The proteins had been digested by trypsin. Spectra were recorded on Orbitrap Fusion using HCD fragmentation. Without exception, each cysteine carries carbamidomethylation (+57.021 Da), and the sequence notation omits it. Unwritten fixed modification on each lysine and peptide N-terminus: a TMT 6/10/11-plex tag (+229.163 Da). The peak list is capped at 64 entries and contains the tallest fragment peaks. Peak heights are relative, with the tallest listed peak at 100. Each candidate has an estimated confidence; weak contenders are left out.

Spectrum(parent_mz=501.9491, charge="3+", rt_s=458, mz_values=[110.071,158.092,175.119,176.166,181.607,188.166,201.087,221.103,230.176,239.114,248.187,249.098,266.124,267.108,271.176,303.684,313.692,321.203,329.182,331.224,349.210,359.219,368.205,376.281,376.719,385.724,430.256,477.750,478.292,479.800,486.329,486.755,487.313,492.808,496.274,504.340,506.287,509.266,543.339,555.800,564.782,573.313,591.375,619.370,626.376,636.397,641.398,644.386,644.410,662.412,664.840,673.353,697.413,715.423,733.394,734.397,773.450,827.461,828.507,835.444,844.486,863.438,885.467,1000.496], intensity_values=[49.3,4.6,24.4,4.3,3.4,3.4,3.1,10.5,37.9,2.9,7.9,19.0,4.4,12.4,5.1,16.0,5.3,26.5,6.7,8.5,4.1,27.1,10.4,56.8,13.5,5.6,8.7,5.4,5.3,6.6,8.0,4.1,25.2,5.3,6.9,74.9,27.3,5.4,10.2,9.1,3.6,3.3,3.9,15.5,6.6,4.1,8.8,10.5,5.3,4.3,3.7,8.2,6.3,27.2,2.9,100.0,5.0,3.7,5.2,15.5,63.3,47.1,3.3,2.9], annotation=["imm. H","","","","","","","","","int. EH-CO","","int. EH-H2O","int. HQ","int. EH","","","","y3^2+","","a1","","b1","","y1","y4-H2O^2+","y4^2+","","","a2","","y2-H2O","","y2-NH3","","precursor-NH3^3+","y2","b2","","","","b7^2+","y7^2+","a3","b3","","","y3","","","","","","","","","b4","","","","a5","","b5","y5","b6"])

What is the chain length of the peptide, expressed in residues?
8 amino acid residues.

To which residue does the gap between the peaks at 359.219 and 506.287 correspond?
Taking the difference yields 147.068, in agreement with phenylalanine (F), residue mass 147.068.

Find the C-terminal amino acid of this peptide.
Lysine, written K.

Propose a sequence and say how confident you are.
EFLDEHQK - high, 99%